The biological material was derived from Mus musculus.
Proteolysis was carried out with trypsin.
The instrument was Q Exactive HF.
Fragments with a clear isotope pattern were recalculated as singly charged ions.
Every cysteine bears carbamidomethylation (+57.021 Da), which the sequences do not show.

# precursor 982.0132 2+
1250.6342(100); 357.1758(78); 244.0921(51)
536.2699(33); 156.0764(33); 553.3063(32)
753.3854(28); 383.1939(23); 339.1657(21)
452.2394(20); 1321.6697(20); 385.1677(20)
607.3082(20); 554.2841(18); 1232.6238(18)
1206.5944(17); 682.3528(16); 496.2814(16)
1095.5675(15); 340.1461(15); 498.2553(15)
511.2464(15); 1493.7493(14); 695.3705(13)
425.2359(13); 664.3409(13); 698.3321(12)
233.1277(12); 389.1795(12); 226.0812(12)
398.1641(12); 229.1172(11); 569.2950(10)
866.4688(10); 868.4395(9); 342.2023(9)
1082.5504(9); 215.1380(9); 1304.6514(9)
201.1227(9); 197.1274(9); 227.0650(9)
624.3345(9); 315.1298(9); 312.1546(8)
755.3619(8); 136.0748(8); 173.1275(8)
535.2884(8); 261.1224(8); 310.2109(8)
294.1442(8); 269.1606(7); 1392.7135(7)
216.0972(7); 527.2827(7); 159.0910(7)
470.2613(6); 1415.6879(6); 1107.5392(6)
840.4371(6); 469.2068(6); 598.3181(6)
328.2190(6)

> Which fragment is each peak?
y1 +H 156.0764, y2 +L 269.1606, y4 +LN 496.2814, y5 +G 553.3063, y6 +E 682.3528, y7 +A 753.3854, y8 +I 866.4688, y9++ +E 498.2553, y10 +S 1082.5504, y12 +PA 1250.6342, y13 +A 1321.6697, y14 +A 1392.7135, y15 +T 1493.7493, b2 +QD 244.0921, b3 +L 357.1758, b4 +L 470.2613, y6-H2O 664.3409, y12-H2O 1232.6238, y13-NH3 1304.6514, b2-H2O 226.0812, b2-NH3 227.0650, b3-H2O 339.1657, b3-NH3 340.1461, b5-NH3 554.2841, b6-H2O 624.3345, b7-H2O 695.3705, a2 216.0972, internal-LT-H2O 197.1274, internal-DL-CO 201.1227, internal-LT 215.1380, internal-DL 229.1172, internal-DLL 342.2023, internal-PASE 385.1677, internal-PASEIA 569.2950

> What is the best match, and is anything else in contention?
QDLLTAAPASEIAEGLNLH
Posterior probability: 99%

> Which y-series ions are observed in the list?
y1, y2, y4, y5, y6, y7, y8, y9, y10, y12, y13, y14 and y15.

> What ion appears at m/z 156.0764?
mz=156.0764; ion=y1; description=the last residue (H), charge 1+

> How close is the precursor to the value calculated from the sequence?
Theory gives m/z 982.0102; the error is then +3.1 ppm.

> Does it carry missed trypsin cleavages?
No site was missed.